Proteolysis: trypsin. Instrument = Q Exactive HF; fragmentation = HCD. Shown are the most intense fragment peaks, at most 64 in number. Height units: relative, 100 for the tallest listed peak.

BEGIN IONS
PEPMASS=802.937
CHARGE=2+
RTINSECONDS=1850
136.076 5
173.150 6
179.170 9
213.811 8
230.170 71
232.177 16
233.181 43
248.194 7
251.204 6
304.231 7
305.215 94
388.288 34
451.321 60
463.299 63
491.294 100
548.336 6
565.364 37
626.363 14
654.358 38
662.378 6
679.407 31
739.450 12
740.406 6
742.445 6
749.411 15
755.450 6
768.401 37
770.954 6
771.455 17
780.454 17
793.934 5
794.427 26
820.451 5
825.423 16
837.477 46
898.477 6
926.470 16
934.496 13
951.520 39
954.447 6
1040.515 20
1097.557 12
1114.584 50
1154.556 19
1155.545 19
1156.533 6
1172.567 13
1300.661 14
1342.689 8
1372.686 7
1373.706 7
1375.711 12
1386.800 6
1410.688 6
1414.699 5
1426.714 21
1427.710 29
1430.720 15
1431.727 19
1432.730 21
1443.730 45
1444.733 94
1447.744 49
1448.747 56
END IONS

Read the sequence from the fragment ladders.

Given a precursor m/z of 802.937 and a charge of 2+, the neutral mass equals 1603.859 Da.

For the y series, read from the C-terminus and start from water plus a proton (19.018):
y1 451.321: +432.303 = K(+304.21)
y2 565.364: +114.043 = N
y3 679.407: +114.043 = N
y4 780.454: +101.047 = T
y5 837.477: +57.023 = G
y6 951.520: +114.043 = N
y7 1114.584: +163.064 = Y
Final y -> MH+: 490.28 = W with the terminal +304.21

b series, N-terminal end first, starting from the mass of a proton (1.007):
b1 491.294: +490.287 = W with the terminal +304.21
b2 654.358: +163.064 = Y
b3 768.401: +114.043 = N
b4 825.423: +57.022 = G
b5 926.470: +101.047 = T
b6 1040.515: +114.045 = N
b7 1154.556: +114.041 = N
MH+ minus water minus the last b ion: 432.30 = K(+304.21)

It matches [+304.2071]-WYNGTNNK[+304.2071], which is 1603.860 Da by calculation.

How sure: 0.99
Annotation: 451.321 (y1) | 565.364 (y2) | 679.407 (y3) | 780.454 (y4) | 837.477 (y5) | 951.520 (y6) | 1114.584 (y7) | 491.294 (b1) | 654.358 (b2) | 768.401 (b3) | 825.423 (b4) | 926.470 (b5) | 1040.515 (b6) | 1154.556 (b7) | 548.336 (y2-NH3) | 662.378 (y3-NH3) | 820.451 (y5-NH3) | 934.496 (y6-NH3) | 1097.557 (y7-NH3) | 463.299 (a1) | 626.363 (a2) | 740.406 (a3) | 898.477 (a5) | 793.934 (parent-H2O++) | 794.427 (parent-NH3++) | 136.076 (immonium Y) | 305.215 (tag ion)